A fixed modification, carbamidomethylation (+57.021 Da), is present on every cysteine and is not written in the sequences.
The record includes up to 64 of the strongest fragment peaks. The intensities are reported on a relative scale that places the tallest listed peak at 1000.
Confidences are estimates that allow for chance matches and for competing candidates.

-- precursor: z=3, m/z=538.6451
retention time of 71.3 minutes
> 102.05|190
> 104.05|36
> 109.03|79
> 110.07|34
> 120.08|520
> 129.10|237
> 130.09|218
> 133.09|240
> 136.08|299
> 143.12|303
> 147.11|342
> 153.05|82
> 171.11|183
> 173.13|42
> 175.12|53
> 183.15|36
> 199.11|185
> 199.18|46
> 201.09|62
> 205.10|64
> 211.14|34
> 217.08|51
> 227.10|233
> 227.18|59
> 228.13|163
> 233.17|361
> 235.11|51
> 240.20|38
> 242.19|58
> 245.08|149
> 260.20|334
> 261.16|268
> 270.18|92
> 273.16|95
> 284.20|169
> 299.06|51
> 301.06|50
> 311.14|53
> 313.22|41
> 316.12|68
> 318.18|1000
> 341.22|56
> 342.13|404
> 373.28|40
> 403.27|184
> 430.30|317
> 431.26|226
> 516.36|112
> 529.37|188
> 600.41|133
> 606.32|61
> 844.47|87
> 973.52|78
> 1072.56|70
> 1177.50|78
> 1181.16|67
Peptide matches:
  IFGILPEDEAVGLIK	very strong
Explained intensity: 81%
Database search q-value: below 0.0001
Identified fragments: {"102.05": "E immonium", "120.08": "F immonium", "129.10": "y(1)-18", "130.09": "y(1)-17", "143.12": "int. GI-28", "147.11": "y(1)", "171.11": "int. GI", "183.15": "int. LP-28", "199.11": "int. PE-28", "199.18": "int. IL-28", "201.09": "int. EA", "205.10": "int. FG", "211.14": "int. LP", "217.08": "int. ED-28", "227.10": "int. PE", "227.18": "int. IL", "228.13": "int. AVG", "233.17": "a(2)", "242.19": "y(2)-18", "245.08": "int. ED", "260.20": "y(2)", "261.16": "b(2)", "270.18": "int. VGL", "284.20": "int. GIL", "316.12": "int. DEA", "318.18": "b(3)", "341.22": "int. AVGL", "342.13": "int. PED", "373.28": "y(3)", "403.27": "a(4)", "430.30": "y(4)", "431.26": "b(4)", "529.37": "y(5)", "600.41": "y(6)", "844.47": "y(8)", "973.52": "y(9)"}

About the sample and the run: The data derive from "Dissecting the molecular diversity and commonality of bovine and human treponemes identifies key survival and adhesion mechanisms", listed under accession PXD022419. Recorded for this sample: material: cell pellet. Proteins were proteolysed with trypsin. Tandem mass spectra were obtained on Q Exactive.